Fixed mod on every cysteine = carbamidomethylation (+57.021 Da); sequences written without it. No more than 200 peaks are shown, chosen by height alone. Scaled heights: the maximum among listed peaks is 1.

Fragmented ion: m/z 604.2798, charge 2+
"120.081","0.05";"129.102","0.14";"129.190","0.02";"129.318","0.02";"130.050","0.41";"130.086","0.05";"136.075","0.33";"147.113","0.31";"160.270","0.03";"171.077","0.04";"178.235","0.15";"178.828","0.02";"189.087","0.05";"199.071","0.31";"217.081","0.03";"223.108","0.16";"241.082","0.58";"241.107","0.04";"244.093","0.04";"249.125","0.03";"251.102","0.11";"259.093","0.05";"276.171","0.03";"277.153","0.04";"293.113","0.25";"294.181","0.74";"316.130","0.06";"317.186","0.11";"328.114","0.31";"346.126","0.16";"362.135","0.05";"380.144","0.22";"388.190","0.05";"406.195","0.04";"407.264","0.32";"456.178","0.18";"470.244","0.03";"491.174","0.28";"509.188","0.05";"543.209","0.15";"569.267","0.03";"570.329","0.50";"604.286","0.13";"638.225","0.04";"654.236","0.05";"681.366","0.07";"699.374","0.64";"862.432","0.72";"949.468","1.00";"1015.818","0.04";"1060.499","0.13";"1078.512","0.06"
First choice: (ac)-SESYEYLFK (very strong)
Error: +0.5 ppm
Explained intensity: 91%
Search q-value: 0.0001
Order not shown by the fragments: none
Matched peaks: 147.113 [y1] | 294.181 [y2] | 407.264 [y3] | 570.329 [y4] | 699.374 [y5] | 862.432 [y6] | 949.468 [y7] | 1078.512 [y8] | 130.050 [b1] | 259.093 [b2] | 346.126 [b3] | 509.188 [b4] | 638.225 [b5] | 129.102 [y1-18] | 130.086 [y1-17] | 276.171 [y2-18] | 277.153 [y2-17] | 681.366 [y5-18] | 1060.499 [y8-18] | 241.082 [b2-18] | 328.114 [b3-18] | 491.174 [b4-18] | 189.087 [int. ES-28] | 199.071 [int. ES-18] | 217.081 [int. ES] | 223.108 [int. SY-28] | 251.102 [int. SY] | 293.113 [int. YE] | 362.135 [int. ESY-18] | 380.144 [int. ESY] | 388.190 [int. EYL-18] | 406.195 [int. EYL] | 456.178 [int. YEY] | 543.209 [int. SYEY] | 120.081 [immonium F] | 136.075 [immonium Y]

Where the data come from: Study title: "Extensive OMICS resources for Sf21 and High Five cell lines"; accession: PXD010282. Organisms in this study: Spodoptera frugiperda and Trichoplusia ni. Enzyme: trypsin. Where isotope peaks gave a fragment's charge, it was converted to its singly charged m/z.